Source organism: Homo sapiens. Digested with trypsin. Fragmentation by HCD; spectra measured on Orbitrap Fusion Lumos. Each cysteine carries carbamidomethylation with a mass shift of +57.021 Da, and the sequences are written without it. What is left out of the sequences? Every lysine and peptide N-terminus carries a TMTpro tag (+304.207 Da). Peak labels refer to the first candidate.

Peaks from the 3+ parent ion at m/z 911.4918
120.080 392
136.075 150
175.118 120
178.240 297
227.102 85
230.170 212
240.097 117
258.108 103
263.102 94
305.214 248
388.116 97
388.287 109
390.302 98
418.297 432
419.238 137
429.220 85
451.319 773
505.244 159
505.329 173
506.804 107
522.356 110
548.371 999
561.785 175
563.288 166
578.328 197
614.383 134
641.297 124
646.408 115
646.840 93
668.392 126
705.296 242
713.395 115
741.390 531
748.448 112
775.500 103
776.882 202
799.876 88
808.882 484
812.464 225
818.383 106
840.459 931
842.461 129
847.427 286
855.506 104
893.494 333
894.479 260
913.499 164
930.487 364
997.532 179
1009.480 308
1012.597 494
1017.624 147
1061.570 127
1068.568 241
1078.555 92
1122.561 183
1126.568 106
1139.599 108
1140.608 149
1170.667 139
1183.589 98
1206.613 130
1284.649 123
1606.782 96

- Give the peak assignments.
  451.32: y1 +K, 548.37: y2 +P, 775.50: y4 +NL, 1017.62: y6 +IE, 418.30: b1 +I, 646.41: b3 +LD, 997.53: b6 +M[+15.9949]GF, 1068.57: b7 +A, 1183.59: b8 +D, 1284.65: b9 +T, 390.30: a1, 120.08: immonium F, 305.21: tag ion

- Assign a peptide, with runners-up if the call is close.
  ILDM[+15.9949]GFADTM[+15.9949]NAVIENLPK (confidence 99%)

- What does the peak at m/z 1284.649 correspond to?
  Ion: b9. m/z: 1284.649. Corresponds to the first 9 residues (ILDMGFADT), charge 1+.